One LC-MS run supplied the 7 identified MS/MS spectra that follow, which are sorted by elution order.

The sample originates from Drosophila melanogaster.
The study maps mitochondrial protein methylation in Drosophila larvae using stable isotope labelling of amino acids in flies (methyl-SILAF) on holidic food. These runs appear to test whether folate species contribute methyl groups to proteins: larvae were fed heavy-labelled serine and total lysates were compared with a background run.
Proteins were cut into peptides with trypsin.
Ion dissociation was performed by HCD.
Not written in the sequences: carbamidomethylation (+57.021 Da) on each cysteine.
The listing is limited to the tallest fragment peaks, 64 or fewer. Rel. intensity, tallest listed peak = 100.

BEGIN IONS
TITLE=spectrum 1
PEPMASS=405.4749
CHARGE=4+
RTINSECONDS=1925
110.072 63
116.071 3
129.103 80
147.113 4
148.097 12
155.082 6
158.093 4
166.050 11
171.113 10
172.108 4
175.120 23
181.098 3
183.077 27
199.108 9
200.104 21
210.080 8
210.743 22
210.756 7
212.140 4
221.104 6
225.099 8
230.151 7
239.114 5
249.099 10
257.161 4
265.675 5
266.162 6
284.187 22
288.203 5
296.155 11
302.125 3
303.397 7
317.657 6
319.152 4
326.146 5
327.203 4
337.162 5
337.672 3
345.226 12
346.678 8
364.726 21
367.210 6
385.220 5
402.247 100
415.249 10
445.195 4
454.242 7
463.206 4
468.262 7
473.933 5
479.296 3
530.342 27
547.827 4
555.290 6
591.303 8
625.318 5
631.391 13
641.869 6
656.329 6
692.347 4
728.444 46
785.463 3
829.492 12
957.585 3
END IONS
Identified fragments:
402.247 y4
110.072 immonium H
728.444 y7
183.077 b2-NH3
530.342 y5
175.120 y1
364.726 y7++
200.104 b2
631.391 y6
345.226 y3
829.492 y8
171.113 int GI
415.249 y8++
199.108 int TP
225.099 int HS
230.151 int KT
454.242 int STHK
468.262 int THKT
266.162 int HK
221.104 int TH-H2O
367.210 int THK
641.869 y12++
239.114 int TH
326.146 int HST
288.203 y2
473.933 y13+++
385.220 y4-NH3
337.162 b3
265.675 y5++
257.161 y5-NH3++
327.203 int KTP
547.827 y10++
319.152 b3-H2O
158.093 y1-NH3
463.206 int HSTH
172.108 a2
212.140 int KT-H2O
181.098 int TP-H2O
479.296 y9++
957.585 y9
Candidate: AQHSTHKTPTKGGIR (confidence 99%)
Mass error: +0.3 ppm; Intensity explained: 67%; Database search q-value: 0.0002; Source protein: Glutamate dehydrogenase, mitochondrial (Gdh, P54385); Measured neutral mass: 1617.870 Da; Order not shown by the fragments: A1-Q2, S4-T5

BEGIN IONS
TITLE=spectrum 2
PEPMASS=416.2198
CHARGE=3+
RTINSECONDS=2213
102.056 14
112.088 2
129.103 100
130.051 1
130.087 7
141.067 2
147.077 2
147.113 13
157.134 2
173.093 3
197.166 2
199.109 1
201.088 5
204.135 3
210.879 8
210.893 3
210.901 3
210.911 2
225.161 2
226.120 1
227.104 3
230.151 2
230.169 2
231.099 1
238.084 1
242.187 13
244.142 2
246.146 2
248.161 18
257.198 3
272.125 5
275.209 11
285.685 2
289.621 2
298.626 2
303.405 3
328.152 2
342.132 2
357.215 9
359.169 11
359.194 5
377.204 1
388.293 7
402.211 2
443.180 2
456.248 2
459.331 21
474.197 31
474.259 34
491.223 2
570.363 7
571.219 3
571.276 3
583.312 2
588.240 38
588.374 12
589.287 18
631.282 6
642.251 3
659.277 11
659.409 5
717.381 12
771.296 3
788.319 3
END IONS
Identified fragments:
129.103 y1-H2O
588.240 b5
474.197 b4
459.331 y4
102.056 immonium E
147.113 y1
588.374 y5
659.277 b6
359.169 b3
275.209 y2
570.363 y5-H2O
130.087 y1-NH3
388.293 y3
631.282 a6
659.409 y6
272.125 int AEA
571.219 b5-NH3
257.198 y2-H2O
642.251 b6-NH3
771.296 b7-NH3
788.319 b7
230.169 y4++
244.142 b2
112.088 immonium R-NH3
285.685 y5-H2O++
Candidate: RSDDNAEALKK (confidence 99%)
Mass error: +5.0 ppm; Intensity explained: 64%; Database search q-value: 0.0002; Source protein: Adenylate kinase 2 (Ak2, Q9U915); Measured neutral mass: 1245.638 Da; Order not shown by the fragments: R1-S2
Likely co-fragmented peptide: IKDEPTK (2+), giving b2 242.187, y2 248.161, b3 357.215, y4 474.259, b5 583.312, y5 589.287, y6 717.381

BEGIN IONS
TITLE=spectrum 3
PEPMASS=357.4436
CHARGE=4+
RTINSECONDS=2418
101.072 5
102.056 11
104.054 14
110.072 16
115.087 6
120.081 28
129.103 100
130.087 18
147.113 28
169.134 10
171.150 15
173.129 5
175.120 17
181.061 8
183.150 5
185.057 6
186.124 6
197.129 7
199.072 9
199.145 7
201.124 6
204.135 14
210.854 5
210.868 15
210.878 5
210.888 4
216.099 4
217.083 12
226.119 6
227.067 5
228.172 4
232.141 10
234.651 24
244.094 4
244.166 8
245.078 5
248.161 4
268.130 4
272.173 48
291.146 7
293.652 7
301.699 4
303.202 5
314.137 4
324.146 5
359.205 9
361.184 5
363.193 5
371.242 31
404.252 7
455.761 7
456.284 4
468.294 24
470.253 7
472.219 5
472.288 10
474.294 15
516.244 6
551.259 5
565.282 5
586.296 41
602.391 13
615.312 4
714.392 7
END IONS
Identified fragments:
586.296 y5
175.120 y1
104.054 immonium M
102.056 immonium E
232.141 y2
714.392 y6
455.761 y8++
293.652 y5++
101.072 immonium Q
361.184 y3
472.219 y4-NH3
Candidate: MKQEPVKPQEGR (confidence 90%)
Mass error: +3.8 ppm; Intensity explained: 17%; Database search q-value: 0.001; Source protein: Ras-like GTP-binding protein Rho1 (Rho1, P48148); Measured neutral mass: 1425.745 Da; Order not shown by the fragments: M1-E4, P5-V6, P8-Q9

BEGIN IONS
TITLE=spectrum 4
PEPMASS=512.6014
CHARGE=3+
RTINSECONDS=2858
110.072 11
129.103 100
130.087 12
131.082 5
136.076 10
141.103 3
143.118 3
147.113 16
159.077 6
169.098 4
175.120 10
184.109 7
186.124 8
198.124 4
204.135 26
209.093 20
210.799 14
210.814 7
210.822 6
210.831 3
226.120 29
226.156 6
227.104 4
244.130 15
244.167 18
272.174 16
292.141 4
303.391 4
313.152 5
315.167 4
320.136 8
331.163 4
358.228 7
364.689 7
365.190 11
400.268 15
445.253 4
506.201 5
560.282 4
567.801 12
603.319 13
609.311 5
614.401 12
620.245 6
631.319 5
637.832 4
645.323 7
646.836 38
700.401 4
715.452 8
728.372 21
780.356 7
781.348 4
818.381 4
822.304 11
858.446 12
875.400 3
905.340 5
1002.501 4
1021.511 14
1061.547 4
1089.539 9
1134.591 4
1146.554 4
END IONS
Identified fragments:
129.103 y1-H2O
646.836 y13++
226.120 b2-H2O
204.135 y2
147.113 y1
244.130 b2
1021.511 y10
603.319 y12++
858.446 y9
567.801 y11++
130.087 y1-NH3
136.076 immonium Y
186.124 y2-H2O
645.323 y7
313.152 b3-H2O
331.163 b3
227.104 b2-NH3
637.832 y13-H2O++
1134.591 y11
315.167 y3-H2O
Candidate: DKSALYGRPAGSEGK (confidence 99%)
Mass error: +5.5 ppm; Intensity explained: 51%; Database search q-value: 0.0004; Source protein: NADH dehydrogenase [ubiquinone] 1 beta subcomplex subunit 1 (ND-MNLL, Q9W3N7); Measured neutral mass: 1534.782 Da; Order not shown by the fragments: D1-K2, G7-R8, P9-E13

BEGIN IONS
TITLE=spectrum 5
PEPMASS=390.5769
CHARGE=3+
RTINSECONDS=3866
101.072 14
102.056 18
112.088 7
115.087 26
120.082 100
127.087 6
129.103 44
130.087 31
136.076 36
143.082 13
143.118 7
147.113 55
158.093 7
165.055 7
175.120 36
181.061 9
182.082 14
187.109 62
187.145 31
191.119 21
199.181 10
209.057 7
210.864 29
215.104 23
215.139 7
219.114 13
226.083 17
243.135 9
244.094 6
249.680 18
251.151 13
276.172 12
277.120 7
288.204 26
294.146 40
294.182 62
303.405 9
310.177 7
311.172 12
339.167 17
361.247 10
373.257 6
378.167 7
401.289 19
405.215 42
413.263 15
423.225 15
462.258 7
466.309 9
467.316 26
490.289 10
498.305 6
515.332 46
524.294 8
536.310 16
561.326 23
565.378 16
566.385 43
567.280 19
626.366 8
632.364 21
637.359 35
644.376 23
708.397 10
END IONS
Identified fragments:
515.332 y4
175.120 y1
288.204 y2
644.376 y5
401.289 y3
102.056 immonium E
413.263 b3
101.072 immonium Q
626.366 y5-H2O
112.088 immonium R-NH3
158.093 y1-NH3
498.305 b8++
Candidate: RKQLENLLR (confidence 90%)
Mass error: +4.1 ppm; Intensity explained: 17%; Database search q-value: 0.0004; Measured neutral mass: 1168.709 Da; Order not shown by the fragments: R1-Q3

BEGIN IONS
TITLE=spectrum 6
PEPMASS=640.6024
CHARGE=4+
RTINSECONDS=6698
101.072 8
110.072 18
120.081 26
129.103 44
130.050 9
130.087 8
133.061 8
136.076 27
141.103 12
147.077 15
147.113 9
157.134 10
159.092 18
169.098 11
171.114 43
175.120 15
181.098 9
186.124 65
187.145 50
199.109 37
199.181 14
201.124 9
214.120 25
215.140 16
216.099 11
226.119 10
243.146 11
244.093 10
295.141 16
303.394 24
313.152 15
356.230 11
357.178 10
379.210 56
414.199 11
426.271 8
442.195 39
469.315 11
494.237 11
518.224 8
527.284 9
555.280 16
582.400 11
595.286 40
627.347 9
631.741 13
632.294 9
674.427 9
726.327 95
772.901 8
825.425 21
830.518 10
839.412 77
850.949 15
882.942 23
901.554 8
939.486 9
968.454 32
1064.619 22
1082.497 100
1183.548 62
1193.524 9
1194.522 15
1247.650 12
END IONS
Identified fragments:
186.124 a2
129.103 y1-H2O
136.076 immonium Y
214.120 b2
882.942 y14++
159.092 immonium W
110.072 immonium H
1247.650 y10
147.113 y1
939.486 y15++
627.347 y5
101.072 immonium Q
130.087 y1-NH3
Candidate: NVLLNKLPYQEPHSWIHLTEK (confidence 90%)
Mass error: +6.2 ppm; Intensity explained: 20%; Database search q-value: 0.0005; Source protein: Large ribosomal subunit protein mL64 (CRIF, Q9VP13); Measured neutral mass: 2558.380 Da; Order not shown by the fragments: N1-V2, L3-K6, P8-E11, P12-I16, H17-E20

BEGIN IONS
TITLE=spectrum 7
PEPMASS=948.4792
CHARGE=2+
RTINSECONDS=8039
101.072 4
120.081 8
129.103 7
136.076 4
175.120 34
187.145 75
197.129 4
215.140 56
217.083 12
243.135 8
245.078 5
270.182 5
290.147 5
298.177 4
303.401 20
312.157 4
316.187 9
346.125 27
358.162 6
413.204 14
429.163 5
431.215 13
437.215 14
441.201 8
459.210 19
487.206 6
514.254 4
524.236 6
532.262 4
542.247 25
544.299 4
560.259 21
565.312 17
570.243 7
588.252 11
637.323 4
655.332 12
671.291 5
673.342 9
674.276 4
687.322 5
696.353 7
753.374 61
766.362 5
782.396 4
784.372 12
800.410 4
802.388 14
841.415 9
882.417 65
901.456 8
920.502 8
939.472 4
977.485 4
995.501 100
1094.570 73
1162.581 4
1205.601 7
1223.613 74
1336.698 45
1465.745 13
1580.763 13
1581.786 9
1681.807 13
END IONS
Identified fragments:
995.501 y8
187.145 a2
1223.613 y10
1094.570 y9
882.417 y7
753.374 y6
215.140 b2
1336.698 y11
175.120 y1
346.125 int TDE
542.247 b5-H2O
560.259 b5
459.210 int LTDE
565.312 y4
413.204 b4-H2O
437.215 y3
802.388 b7
1580.763 y13
431.215 b4
1681.807 y14
1465.745 y12
655.332 b6-H2O
217.083 int TD
784.372 b7-H2O
316.187 b3
673.342 b6
841.415 y14++
901.456 b8
120.081 immonium F
243.135 int EL
696.353 y5
1205.601 y10-H2O
358.162 int DEL
487.206 int DELE
245.078 int DE
290.147 y2
532.262 a5
298.177 b3-H2O
939.472 precursor-H2O++
977.485 y8-H2O
197.129 b2-H2O
Candidate: TLTDELEVIEGMKFDR (confidence 99%)
Mass error: +4.9 ppm; Intensity explained: 87%; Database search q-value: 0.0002; Source protein: Heat shock protein 60A (Hsp60A, O02649); Measured neutral mass: 1894.944 Da; Order not shown by the fragments: T1-L2